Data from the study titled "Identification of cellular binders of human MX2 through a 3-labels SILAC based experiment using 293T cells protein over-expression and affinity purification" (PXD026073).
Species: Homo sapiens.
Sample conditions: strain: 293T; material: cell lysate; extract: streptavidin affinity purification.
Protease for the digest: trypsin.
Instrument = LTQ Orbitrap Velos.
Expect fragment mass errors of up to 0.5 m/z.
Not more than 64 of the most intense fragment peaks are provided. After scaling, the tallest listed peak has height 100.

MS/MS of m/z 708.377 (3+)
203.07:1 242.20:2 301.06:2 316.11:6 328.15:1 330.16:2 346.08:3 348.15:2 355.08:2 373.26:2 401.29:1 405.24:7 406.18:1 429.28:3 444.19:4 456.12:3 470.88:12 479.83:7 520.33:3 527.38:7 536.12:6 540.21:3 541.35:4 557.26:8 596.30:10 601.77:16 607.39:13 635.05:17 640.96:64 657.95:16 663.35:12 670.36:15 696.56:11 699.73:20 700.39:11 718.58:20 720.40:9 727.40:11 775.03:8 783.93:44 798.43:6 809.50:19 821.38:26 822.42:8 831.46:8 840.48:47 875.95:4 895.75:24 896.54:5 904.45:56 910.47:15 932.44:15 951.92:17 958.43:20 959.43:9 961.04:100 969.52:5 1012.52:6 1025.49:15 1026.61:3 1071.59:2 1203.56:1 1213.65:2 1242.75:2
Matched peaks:
373.26	y3
809.50	y6
405.24	y6 2+
910.47	y7
1025.49	y8
663.35	y10 2+
727.40	y11 2+
783.93	y12 2+
840.48	y13 2+
904.45	y14 2+
961.04	y15 2+
640.96	y15 3+
203.07	b2
316.11	b3
444.19	b4
557.26	b5
670.36	b6
798.43	b7
1213.65	b10
607.39	b10 2+
657.95	b11 2+
875.95	b14 2+
932.44	b15 2+
242.20	y2-H2O
718.58	y11-H2O 2+
831.46	y13-H2O 2+
540.21	b5-NH3
Proposed sequence: AMLQLLQDK(cam)DTYSWLLK (55%); else AMLQLLQD(cam)KDTYSWLLK (15%); else something unlisted (30%)